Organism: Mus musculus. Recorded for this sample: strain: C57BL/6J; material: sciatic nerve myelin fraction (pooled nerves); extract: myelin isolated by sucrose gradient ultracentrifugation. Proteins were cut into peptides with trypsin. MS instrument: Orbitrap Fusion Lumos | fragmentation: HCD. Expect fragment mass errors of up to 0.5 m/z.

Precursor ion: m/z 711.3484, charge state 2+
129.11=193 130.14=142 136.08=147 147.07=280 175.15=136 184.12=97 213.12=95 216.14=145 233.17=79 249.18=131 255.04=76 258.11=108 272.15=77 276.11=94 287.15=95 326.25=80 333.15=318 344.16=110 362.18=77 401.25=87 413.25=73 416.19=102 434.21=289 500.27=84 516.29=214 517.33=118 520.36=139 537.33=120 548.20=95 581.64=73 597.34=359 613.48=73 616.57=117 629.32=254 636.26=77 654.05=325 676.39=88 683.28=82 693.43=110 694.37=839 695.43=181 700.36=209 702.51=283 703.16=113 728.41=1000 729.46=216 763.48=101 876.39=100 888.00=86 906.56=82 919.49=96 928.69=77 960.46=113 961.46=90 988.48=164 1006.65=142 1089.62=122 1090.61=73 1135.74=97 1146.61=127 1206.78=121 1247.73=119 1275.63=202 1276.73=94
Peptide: DREDLVPYTGEK
Chance of being right: 0.90
PTMs: none; Molecular formula: C61H96N16O23; Calculated monoisotopic mass: 1420.6834 Da; Precursor error: -0.8 ppm; Intensity explained: 63%; Backbone bonds with an ion: 11 of 11; Observed mass: 1420.682 Da
Assignments: {"y1-H2O": 129.11, "Y immonium": 136.08, "y1": 147.07, "b2-NH3": 255.04, "b2": 272.15, "y2": 276.11, "y3": 333.15, "b3": 401.25, "b7²⁺": 413.25, "y4": 434.21, "b4": 516.29, "y5": 597.34, "b5": 629.32, "y11²⁺": 654.05, "y6-H2O": 676.39, "y6": 694.37, "y6 iso1": 695.43, "a6": 700.36, "precursor-H2O²⁺": 702.51, "b6": 728.41, "b6 iso1": 729.46, "y8": 906.56, "b8": 988.48, "b9": 1089.62, "b9 iso1": 1090.61, "b10": 1146.61, "b11": 1275.63, "b11 iso1": 1276.73}